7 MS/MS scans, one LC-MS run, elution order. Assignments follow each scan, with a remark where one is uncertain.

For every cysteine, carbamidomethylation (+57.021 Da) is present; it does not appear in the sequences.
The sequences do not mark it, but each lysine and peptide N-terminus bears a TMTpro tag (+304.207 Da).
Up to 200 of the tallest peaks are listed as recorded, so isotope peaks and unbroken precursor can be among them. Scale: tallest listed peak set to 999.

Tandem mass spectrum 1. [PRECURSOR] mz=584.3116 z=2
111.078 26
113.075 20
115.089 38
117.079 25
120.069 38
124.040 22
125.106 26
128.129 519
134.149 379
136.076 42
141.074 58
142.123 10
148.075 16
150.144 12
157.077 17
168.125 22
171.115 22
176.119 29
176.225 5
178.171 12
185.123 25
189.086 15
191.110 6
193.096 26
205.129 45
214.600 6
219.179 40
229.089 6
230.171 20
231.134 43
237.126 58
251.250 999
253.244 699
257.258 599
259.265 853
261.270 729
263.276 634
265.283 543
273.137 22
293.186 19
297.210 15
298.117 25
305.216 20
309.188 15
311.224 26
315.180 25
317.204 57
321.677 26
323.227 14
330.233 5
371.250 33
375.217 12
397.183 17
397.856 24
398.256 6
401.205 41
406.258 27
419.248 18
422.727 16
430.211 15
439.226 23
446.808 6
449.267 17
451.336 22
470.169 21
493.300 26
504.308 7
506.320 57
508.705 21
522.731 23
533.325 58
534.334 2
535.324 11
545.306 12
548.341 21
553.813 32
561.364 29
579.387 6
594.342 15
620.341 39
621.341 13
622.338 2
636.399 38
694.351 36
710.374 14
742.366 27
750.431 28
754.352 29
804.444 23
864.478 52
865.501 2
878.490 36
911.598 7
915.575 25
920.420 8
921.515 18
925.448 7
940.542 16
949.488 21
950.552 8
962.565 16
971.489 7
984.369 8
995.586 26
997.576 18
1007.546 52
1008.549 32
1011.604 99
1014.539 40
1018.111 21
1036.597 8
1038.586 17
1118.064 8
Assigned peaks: none
Best hit: unknown
Precursor neutral mass: 1166.609 Da

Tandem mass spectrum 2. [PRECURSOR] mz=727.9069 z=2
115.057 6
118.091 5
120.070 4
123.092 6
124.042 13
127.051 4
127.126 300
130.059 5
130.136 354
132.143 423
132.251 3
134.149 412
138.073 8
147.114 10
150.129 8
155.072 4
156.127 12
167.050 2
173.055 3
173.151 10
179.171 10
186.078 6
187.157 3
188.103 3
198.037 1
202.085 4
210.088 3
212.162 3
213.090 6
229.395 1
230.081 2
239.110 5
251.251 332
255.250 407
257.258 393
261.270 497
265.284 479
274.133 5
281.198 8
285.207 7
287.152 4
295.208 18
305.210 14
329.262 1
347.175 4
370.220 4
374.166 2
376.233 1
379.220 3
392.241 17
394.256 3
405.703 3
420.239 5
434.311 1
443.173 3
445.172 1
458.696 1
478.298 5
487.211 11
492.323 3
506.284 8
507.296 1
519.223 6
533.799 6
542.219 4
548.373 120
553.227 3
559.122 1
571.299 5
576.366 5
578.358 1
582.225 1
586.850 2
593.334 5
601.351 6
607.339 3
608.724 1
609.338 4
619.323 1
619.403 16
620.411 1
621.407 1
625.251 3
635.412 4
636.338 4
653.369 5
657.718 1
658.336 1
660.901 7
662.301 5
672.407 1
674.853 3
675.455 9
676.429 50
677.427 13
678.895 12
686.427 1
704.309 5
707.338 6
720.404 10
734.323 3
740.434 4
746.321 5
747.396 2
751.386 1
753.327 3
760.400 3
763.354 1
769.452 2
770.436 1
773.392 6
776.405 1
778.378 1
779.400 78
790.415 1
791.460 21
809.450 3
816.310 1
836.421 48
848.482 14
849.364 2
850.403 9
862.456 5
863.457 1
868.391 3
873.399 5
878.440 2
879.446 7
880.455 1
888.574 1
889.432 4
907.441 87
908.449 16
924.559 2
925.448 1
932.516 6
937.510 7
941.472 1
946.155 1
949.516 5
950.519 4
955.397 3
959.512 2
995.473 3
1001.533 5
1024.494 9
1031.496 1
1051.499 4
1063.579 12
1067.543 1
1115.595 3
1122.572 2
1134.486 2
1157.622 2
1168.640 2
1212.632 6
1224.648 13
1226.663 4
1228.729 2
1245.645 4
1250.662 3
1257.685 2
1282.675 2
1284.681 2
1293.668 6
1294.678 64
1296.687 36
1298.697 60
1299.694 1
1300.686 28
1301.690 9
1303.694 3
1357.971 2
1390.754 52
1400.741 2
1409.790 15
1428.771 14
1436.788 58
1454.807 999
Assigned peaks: y2+ +PK (548.373) | y4+ +EN (791.460) | y6+ +AS (949.516) | y7+ +N (1063.579) | b1+ +S (392.241) | b2+ +N (506.284) | b6+ (907.441) | y6-NH3+ (932.516) | b6-H2O+ (889.432) | a2+ (478.298) | a6+ (879.446) | parent+ (1454.807) | tag reporter (127.126) | tag reporter (130.136) | tag reporter (132.143) | tag reporter (134.149) | a6+ isotope (880.455) | b6+ isotope (908.449) | y6+ isotope (950.519)
Best hit: SNASENPK
Confidence in the match: 0.35
Close rivals: nothing close
Precursor neutral mass: 1453.799 Da

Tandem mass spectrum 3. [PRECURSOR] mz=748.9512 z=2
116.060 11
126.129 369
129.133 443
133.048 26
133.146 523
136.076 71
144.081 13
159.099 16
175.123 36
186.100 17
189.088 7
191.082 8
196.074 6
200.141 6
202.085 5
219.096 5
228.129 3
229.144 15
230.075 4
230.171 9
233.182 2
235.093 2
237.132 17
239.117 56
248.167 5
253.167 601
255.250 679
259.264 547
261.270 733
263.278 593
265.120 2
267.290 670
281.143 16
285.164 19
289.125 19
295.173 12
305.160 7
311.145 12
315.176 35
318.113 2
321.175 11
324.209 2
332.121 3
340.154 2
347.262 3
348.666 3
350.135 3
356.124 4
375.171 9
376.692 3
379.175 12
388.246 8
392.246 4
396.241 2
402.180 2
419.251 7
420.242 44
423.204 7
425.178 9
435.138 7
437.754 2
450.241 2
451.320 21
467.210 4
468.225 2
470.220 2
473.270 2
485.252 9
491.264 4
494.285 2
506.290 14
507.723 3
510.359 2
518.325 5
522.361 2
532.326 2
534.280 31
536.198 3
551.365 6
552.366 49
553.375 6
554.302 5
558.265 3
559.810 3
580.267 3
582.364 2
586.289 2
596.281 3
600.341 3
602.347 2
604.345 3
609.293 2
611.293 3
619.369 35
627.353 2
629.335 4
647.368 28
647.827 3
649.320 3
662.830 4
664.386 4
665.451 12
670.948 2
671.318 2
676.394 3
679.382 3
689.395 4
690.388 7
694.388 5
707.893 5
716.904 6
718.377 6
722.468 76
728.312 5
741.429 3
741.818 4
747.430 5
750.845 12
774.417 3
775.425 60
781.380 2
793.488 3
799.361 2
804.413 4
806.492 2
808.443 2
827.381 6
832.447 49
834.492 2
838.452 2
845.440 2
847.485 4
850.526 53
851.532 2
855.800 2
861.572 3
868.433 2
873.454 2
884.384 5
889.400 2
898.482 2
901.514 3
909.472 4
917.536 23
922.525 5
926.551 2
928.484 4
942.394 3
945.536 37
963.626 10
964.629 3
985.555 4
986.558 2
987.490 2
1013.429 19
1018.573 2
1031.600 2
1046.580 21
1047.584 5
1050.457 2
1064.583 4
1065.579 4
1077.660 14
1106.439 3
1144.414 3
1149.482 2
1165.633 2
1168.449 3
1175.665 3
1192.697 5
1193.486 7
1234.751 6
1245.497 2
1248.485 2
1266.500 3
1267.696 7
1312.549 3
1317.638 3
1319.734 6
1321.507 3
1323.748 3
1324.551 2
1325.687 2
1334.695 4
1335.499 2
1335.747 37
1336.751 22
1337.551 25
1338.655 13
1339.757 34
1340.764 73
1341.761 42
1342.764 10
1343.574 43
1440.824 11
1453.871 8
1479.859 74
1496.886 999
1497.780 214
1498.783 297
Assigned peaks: y1+ +K (451.320) | y2+ +T (552.366) | y3+ +I (665.451) | y4+ +G (722.468) | y5+ +Q (850.526) | y6+ +I (963.626) | y7+ +N (1077.660) | b1+ +D (420.242) | b2+ +N (534.280) | b3+ +I (647.368) | b4+ +Q (775.425) | b5+ +G (832.447) | b6+ +I (945.536) | b7+ +T (1046.580) | a1+ (392.246) | a2+ (506.290) | a3+ (619.369) | a4+ (747.430) | a6+ (917.536) | parent+ (1496.886) | tag reporter (126.129) | tag reporter (129.133) | tag reporter (133.146) | y5+ isotope (851.532) | y6+ isotope (964.629) | b7+ isotope (1047.584)
Best hit: DNIQGITK
Confidence in the match: 0.90
Close rivals: nothing close
Molecular formula: C53[13C]14H115N13[15N]4O20
Explained intensity: 34%
Precursor neutral mass: 1495.888 Da

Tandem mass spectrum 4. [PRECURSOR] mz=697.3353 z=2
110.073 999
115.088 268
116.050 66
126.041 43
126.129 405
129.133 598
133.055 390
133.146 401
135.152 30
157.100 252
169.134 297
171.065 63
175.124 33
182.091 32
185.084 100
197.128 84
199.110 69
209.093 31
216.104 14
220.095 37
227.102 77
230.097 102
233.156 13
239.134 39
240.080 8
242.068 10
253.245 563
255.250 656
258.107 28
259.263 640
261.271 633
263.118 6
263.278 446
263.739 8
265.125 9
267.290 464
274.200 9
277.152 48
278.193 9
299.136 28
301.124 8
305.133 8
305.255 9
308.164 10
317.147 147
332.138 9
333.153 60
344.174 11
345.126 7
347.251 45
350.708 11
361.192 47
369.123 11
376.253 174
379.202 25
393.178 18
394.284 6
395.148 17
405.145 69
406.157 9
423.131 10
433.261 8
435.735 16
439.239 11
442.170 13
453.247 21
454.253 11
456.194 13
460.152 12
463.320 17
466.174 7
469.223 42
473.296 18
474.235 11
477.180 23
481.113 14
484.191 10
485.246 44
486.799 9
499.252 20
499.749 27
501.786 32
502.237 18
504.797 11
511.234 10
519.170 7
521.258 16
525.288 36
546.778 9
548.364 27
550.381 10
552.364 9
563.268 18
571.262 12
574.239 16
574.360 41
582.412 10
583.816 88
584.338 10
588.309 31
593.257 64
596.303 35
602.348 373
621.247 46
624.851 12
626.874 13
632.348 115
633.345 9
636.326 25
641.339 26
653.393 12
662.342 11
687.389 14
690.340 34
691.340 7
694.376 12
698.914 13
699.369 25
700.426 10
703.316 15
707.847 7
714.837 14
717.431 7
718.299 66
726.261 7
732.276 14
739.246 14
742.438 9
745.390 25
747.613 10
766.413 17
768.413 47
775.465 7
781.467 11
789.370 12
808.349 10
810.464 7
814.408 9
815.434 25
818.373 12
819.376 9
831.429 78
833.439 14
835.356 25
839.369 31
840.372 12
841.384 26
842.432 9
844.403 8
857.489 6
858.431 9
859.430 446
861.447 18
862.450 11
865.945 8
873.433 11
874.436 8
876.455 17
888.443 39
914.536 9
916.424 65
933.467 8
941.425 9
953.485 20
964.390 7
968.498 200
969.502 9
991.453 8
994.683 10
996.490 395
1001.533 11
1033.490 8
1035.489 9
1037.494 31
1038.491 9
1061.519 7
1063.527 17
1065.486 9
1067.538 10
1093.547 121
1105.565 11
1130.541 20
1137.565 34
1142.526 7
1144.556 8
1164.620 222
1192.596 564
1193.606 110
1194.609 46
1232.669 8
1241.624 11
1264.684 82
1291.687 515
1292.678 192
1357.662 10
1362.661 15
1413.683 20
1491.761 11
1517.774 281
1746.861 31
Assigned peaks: none
Best hit: not identified
Precursor neutral mass: 1392.656 Da

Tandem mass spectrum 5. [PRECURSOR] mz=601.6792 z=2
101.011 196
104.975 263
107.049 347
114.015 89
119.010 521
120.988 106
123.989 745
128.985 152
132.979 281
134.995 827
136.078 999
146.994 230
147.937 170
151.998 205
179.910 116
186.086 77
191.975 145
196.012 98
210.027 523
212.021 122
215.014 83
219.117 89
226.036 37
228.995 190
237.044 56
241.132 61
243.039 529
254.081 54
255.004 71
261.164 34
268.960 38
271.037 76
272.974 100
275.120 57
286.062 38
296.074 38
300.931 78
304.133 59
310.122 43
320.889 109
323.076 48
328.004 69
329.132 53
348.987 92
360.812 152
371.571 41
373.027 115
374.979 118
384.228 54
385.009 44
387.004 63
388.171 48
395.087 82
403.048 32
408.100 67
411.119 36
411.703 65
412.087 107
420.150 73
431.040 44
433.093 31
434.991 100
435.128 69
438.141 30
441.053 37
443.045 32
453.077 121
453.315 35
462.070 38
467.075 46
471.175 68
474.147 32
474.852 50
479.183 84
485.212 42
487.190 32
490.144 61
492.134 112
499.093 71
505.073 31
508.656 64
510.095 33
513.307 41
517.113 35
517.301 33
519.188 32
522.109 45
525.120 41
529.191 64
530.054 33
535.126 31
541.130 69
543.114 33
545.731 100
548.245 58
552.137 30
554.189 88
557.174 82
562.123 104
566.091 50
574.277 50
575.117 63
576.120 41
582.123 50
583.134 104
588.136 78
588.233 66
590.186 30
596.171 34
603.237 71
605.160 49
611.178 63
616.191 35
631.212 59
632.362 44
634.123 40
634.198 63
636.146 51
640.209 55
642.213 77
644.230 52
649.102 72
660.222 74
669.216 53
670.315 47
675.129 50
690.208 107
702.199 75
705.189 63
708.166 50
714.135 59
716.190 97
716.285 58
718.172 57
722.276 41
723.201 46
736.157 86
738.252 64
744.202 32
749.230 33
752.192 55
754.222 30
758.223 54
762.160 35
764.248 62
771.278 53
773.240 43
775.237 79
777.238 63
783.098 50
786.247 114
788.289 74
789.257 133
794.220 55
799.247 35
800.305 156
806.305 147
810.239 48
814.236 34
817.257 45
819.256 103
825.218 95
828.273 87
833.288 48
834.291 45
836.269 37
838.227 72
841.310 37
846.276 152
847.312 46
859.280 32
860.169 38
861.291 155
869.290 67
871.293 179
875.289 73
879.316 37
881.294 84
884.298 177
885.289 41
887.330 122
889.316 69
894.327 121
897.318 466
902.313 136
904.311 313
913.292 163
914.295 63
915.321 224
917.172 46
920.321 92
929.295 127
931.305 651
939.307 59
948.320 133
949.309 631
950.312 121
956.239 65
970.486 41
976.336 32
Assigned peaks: none
Best hit: no peptide assigned
Precursor neutral mass: 1201.344 Da

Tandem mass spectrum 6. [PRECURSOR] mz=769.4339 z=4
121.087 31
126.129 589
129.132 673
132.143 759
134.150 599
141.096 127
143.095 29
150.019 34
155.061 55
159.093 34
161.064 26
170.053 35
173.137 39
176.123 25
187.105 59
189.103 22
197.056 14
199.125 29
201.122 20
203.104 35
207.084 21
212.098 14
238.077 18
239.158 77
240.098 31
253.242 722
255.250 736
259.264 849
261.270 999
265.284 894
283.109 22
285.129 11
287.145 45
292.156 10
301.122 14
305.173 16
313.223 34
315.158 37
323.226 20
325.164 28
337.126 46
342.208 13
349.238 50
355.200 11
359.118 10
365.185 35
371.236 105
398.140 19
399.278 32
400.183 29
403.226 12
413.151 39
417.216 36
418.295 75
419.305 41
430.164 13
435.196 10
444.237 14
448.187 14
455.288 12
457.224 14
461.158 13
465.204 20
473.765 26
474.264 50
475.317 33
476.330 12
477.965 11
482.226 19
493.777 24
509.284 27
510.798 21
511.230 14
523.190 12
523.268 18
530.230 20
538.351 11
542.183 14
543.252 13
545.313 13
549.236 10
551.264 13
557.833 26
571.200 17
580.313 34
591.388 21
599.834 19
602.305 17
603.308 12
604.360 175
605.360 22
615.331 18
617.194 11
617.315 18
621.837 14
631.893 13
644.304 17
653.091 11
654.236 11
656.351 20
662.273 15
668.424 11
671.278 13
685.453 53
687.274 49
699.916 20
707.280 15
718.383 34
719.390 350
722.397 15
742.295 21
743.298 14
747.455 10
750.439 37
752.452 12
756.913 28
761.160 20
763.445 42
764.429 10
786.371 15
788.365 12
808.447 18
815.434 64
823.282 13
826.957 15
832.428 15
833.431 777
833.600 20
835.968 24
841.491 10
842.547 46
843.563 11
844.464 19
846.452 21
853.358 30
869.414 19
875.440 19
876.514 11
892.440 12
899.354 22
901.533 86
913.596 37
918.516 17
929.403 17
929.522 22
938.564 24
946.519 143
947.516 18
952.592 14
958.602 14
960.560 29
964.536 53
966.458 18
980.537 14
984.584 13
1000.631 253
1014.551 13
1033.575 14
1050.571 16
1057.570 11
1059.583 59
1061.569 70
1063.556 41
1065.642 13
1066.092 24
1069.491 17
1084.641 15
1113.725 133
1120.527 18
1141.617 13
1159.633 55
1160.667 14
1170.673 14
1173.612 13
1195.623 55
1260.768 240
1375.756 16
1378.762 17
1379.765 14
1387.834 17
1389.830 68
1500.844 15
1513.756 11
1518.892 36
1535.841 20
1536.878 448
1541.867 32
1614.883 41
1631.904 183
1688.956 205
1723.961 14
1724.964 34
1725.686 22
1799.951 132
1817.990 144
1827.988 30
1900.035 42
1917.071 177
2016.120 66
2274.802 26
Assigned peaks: none
Best hit: unknown
Precursor neutral mass: 3073.706 Da

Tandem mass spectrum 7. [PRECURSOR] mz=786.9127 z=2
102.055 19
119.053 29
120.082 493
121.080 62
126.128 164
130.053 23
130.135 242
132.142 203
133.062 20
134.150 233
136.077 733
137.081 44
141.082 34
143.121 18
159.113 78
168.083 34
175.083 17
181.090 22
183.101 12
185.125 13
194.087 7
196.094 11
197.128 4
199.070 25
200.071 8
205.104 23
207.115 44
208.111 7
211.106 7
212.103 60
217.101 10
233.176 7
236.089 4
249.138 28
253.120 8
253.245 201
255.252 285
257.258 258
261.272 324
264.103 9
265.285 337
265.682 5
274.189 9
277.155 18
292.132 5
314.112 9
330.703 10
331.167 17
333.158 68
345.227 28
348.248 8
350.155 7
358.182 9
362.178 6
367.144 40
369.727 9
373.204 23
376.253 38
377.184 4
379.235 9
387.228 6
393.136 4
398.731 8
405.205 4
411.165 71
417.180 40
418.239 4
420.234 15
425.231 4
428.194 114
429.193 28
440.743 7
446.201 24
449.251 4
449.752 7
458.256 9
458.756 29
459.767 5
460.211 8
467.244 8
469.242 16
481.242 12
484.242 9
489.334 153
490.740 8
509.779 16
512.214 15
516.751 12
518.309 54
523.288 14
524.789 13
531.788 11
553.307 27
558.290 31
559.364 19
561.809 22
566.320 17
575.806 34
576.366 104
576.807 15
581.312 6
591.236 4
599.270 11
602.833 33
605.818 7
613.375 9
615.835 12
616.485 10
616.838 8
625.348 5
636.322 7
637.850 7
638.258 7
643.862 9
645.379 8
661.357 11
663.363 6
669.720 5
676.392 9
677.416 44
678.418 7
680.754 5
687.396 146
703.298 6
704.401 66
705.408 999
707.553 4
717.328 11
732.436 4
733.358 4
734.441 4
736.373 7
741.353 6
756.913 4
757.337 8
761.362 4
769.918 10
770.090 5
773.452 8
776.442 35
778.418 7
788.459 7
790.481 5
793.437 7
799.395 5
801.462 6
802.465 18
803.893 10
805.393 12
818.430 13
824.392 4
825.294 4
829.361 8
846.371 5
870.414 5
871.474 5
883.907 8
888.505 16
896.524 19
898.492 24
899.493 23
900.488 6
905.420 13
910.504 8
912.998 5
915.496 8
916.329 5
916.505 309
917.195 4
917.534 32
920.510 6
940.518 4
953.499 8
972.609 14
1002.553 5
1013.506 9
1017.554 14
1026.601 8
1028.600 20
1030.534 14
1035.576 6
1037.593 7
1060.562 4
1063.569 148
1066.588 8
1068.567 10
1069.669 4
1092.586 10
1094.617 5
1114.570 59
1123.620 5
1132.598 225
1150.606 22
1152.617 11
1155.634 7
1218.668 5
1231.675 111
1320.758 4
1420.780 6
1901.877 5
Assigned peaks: none
Best hit: no peptide assigned
Precursor neutral mass: 1571.811 Da

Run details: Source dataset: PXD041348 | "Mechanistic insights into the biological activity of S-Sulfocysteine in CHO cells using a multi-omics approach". Source organism: Cricetulus griseus. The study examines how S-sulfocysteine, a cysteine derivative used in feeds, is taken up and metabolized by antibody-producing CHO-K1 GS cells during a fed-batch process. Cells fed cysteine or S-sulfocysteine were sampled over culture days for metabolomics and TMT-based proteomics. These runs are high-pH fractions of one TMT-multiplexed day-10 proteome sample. Sample conditions: run type: fraction series; strain: CHO-K1 GS; material: cells; extract: tryptic peptides, high pH reversed-phase fraction; fraction: fraction 2. The enzyme used for digestion was trypsin. The experiment used timsTOF Pro as its mass spectrometer.